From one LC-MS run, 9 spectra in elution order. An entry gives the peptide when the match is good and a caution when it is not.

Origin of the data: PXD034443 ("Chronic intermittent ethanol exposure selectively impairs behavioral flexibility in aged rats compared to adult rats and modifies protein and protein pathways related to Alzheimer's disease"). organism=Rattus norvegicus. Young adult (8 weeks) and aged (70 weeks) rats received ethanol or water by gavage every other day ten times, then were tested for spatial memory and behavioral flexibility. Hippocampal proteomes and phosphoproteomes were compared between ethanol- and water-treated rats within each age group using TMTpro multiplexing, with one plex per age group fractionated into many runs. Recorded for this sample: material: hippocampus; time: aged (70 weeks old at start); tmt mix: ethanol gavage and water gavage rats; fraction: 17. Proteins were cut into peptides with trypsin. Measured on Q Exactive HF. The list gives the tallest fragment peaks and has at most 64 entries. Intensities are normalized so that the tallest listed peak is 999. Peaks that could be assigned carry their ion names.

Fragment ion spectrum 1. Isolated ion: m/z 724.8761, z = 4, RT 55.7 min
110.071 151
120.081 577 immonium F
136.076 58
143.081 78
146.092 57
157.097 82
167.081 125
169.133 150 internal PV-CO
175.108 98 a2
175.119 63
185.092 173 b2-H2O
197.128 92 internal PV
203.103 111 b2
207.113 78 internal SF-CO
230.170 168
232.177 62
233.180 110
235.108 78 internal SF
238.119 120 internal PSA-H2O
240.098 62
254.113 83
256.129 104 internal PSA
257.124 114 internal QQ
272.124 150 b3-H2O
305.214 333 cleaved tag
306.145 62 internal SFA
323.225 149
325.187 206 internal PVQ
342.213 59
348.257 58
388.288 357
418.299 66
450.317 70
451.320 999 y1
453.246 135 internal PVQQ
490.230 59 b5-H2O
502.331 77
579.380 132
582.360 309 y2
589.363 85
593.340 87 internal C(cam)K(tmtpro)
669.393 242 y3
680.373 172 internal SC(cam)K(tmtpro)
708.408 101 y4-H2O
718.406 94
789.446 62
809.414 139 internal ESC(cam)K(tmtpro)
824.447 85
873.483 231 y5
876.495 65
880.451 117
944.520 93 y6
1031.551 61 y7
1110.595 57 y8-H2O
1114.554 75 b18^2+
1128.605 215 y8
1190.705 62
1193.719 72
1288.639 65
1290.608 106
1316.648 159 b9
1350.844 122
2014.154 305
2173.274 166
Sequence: TTSFAESC(cam)K(tmtpro)PVQQPSAFGSMK(tmtpro)
Chance of being right: 0.90
Stretches of unproven order: S3-K9, P10-Q13, F17-G18

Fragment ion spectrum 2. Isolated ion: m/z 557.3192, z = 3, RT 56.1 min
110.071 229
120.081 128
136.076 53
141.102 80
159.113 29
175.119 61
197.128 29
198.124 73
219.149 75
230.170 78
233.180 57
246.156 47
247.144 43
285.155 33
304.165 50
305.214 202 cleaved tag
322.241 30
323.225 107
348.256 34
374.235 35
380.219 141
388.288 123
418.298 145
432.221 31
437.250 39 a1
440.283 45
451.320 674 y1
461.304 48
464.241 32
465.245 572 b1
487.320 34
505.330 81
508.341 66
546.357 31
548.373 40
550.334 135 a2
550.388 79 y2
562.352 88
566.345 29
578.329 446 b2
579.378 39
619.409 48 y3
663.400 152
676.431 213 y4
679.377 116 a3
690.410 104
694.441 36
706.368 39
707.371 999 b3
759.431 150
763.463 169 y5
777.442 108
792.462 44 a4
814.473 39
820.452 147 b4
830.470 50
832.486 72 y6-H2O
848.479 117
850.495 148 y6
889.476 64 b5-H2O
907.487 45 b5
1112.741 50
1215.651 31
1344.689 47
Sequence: (tmtpro)-C(cam)IELSSGS(-h2o)VK(tmtpro)
Chance of being right: 0.80
Competing matches: (tmtpro)-C(cam)IELSS(-h2o)GSVK(tmtpro) [0.10]
Same sequence; the site is what is uncertain.

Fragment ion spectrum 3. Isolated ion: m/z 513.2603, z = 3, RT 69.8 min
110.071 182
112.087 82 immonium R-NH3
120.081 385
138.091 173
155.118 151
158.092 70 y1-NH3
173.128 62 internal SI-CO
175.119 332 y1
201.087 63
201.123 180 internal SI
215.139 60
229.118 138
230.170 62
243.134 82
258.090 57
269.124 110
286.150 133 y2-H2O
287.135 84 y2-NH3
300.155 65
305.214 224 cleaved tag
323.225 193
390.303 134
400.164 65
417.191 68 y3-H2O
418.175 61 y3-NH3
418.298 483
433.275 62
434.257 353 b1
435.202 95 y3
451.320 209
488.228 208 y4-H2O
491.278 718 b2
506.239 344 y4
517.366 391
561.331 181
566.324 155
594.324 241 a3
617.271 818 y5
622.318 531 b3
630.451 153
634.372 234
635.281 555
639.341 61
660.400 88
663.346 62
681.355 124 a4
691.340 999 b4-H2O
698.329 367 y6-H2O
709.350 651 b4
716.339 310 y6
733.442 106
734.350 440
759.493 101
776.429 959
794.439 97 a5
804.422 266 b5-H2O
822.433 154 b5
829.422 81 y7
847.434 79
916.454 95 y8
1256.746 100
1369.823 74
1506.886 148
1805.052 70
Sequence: (tmtpro)-EGMSIVE(-h2o)AMER
Chance of being right: 0.45
Competing matches: (tmtpro)-EGMSIVEAME(-h2o)R [0.25]
Same sequence; the site is what is uncertain.

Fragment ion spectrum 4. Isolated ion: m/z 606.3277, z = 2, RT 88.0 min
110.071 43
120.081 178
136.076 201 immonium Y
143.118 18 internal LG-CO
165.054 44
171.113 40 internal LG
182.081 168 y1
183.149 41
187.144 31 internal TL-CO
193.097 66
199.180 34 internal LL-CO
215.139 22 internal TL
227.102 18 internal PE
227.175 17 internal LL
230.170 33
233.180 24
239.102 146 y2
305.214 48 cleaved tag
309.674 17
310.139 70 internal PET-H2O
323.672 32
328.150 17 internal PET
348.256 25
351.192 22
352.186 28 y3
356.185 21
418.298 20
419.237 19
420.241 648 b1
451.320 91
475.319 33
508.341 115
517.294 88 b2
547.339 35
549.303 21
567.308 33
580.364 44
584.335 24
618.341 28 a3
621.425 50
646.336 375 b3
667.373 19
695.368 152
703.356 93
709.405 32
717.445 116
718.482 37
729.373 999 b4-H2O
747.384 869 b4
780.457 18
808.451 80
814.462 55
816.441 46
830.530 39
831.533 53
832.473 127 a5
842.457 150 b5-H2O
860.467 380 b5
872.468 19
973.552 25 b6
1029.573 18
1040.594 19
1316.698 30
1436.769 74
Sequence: (tmtpro)-DPETLLGY
Chance of being right: 0.99
Stretches of unproven order: none

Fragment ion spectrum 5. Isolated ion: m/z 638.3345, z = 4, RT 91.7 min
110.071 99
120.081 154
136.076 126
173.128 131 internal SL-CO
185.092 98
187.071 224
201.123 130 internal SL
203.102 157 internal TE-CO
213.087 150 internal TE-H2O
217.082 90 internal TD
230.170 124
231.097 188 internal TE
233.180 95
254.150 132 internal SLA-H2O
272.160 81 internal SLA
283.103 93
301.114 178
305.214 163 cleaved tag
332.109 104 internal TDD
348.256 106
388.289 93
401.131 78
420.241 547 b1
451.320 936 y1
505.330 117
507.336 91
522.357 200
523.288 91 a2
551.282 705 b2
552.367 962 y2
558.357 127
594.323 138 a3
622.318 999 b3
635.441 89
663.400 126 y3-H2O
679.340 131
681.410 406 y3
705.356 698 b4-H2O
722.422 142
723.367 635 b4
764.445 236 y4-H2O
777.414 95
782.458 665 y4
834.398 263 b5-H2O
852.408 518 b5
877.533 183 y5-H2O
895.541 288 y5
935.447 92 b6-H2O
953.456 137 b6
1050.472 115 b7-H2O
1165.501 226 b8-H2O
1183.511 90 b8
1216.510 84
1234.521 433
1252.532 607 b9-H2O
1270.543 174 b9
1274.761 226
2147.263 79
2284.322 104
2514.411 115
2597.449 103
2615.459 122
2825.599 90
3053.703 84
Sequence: (tmtpro)-DMATETDDSLASILTETK(tmtpro) picked at isotope +1
Chance of being right: 0.99
Stretches of unproven order: L10-I13

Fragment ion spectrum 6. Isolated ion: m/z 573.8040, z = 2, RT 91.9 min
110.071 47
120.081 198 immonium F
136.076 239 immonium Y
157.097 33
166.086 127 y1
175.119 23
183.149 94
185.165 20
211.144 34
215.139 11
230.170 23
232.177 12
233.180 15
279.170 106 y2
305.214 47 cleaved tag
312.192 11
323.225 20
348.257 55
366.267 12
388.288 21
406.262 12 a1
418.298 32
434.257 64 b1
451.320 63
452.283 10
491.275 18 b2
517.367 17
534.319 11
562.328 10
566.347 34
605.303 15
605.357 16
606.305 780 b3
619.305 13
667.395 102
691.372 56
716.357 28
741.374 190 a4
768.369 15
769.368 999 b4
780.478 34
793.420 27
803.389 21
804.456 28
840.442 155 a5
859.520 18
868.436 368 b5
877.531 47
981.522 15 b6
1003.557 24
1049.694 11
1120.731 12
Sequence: (tmtpro)-EGDYVLF
Chance of being right: 0.98
Stretches of unproven order: none

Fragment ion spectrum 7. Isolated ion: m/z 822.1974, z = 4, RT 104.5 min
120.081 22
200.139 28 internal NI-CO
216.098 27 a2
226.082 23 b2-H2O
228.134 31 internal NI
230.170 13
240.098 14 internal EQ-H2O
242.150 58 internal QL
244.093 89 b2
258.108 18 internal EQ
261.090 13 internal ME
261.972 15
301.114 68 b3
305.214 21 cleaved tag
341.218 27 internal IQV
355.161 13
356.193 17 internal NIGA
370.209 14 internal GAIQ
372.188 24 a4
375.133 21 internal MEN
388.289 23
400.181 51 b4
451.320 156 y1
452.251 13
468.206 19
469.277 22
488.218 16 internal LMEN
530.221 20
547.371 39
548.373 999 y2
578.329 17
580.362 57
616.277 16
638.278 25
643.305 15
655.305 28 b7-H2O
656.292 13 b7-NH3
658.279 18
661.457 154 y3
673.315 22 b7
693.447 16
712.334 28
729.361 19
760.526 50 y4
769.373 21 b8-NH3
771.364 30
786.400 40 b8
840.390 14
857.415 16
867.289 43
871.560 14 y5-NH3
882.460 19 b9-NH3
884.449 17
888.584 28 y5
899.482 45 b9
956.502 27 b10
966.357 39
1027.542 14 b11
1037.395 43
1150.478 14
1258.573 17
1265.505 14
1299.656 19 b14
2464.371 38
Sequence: NEGVSSVLLGASNAEQLMENIGAIQVLPK(tmtpro)
Chance of being right: 0.99
Stretches of unproven order: N1-E2, S5-V7, S12-A14, E15-I24

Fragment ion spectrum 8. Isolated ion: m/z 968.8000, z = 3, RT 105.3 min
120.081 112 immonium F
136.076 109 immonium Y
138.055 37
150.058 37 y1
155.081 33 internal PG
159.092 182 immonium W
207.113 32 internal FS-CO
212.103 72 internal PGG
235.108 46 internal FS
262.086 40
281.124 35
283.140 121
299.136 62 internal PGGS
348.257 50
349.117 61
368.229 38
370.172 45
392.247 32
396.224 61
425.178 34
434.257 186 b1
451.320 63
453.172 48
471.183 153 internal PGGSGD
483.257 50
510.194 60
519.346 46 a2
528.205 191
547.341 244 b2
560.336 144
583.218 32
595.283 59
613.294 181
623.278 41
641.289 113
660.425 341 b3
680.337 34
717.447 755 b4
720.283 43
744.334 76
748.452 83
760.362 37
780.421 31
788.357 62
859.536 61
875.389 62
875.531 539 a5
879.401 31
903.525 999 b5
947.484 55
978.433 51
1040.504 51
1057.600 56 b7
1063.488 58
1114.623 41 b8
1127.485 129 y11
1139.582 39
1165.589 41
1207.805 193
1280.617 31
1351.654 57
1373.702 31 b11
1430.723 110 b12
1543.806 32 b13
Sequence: (tmtpro)-EIIGWPGGSGDGIFSP(ox)GGAISNMYAM
Chance of being right: 0.60
Competing matches: (tmtpro)-EIIGWPGGSGDGIFSPGGAISNM(ox)YAM [0.30]
Same sequence; the site is what is uncertain.

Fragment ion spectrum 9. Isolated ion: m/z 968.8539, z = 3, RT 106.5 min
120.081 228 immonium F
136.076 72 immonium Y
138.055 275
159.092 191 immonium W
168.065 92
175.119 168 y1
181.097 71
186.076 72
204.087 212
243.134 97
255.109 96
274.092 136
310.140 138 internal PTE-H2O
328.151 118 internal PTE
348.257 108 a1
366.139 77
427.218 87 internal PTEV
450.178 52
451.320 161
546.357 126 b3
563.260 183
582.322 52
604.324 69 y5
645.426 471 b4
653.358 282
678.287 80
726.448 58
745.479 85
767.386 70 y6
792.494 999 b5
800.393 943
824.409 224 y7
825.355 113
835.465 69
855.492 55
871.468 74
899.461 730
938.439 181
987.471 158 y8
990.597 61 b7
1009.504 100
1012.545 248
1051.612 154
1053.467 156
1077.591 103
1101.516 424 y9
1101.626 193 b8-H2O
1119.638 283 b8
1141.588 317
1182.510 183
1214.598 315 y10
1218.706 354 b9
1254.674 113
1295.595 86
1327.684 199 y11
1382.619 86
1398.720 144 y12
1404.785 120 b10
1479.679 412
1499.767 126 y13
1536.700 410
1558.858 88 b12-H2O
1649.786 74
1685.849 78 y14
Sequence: (tmtpro)-AGLVFPTEVWTALLNYGYVGC(cam)IR picked at isotope +1
Chance of being right: 0.99
Stretches of unproven order: A1-L3, P6-T7, V19-I22